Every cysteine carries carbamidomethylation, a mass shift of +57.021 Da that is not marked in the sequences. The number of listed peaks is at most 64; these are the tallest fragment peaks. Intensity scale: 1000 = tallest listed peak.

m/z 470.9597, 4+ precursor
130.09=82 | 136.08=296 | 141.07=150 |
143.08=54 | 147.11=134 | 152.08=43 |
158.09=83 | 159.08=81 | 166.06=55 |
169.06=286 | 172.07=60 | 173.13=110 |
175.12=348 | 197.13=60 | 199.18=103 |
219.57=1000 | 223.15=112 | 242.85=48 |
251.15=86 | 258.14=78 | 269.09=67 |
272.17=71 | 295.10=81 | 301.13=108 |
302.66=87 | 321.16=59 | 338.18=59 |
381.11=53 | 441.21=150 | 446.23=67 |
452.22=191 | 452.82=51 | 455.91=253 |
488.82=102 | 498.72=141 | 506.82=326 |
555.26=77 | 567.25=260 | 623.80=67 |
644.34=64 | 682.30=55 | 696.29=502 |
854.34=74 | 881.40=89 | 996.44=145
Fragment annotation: 136.08 is immonium Y; 158.09 is y(1)-NH3; 159.08 is a(2); 169.06 is b(2)-H2O; 172.07 is int GN; 175.12 is y(1); 223.15 is int HI-CO; 251.15 is int HI; 258.14 is int KE; 301.13 is int YH; 321.16 is y(2)-NH3; 338.18 is y(2); 441.21 is y(7)++; 452.22 is y(3); 498.72 is y(8)++; 555.26 is y(9)++; 567.25 is y(4); 623.80 is y(10)++; 696.29 is y(5); 881.40 is y(7); 996.44 is y(8)
Peptide call: EGGNNYHIN[Deamidated]GKEDNYR [near certain, 99%]
Modifications: deamidation on N9
Error: +0.6 ppm
Cleavages seen: 9 of 15
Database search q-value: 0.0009
From protein: Ubiquitin-like protein, putative (PF3D7_0922100, Q8I2T2)
Species: Plasmodium falciparum

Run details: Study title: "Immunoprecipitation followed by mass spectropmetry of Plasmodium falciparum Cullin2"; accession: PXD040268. The origin of the sample is Plasmodium falciparum 3D7. Experimental condition: material: asexual blood-stage parasites (saponin-isolated); genotype: PfCullin-2-cDDHA knock-in (HA-tagged); treatment: bait PfCullin-2-HA; extract: anti-HA immunoprecipitate. Digestion enzyme: trypsin. Acquired on Q Exactive HF with HCD.